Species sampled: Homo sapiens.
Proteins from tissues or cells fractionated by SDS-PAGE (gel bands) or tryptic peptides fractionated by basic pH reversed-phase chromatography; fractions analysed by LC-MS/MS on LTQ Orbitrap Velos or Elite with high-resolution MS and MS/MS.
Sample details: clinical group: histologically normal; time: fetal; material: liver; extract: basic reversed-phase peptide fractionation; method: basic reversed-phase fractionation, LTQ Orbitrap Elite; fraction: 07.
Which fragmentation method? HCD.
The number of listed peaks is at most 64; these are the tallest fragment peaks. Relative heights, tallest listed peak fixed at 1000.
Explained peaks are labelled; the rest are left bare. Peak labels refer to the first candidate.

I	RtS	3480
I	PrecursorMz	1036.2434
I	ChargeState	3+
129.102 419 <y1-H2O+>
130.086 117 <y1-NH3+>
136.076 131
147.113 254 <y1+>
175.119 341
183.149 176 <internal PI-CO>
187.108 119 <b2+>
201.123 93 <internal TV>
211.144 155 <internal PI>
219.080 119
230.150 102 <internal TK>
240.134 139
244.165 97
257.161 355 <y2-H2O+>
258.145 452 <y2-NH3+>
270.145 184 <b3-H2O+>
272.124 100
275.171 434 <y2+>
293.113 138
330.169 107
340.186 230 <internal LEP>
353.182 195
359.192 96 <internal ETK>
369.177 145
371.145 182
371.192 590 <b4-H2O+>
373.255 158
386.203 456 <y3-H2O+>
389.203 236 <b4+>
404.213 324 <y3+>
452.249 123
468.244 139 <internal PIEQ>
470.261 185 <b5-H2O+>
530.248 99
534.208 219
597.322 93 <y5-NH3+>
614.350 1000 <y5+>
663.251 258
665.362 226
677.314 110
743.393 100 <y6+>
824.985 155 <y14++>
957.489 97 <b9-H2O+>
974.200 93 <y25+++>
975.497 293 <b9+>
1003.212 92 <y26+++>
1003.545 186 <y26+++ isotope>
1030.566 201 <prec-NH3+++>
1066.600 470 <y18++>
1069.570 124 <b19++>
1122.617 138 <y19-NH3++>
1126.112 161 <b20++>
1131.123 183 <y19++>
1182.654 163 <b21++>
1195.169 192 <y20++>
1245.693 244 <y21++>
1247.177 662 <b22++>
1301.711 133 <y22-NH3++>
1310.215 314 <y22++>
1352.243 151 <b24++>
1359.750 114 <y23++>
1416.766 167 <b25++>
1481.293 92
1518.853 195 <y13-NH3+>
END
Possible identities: {"VSTTVETKEPEKEIRPALELLEPIEQK": "99%"}
Precursor error: +8.8 ppm; Backbone bonds with an ion: 16 of 26; Observed mass: 3105.708 Da; Stretches of unproven order: P10-E13, I14-E19, P23-I24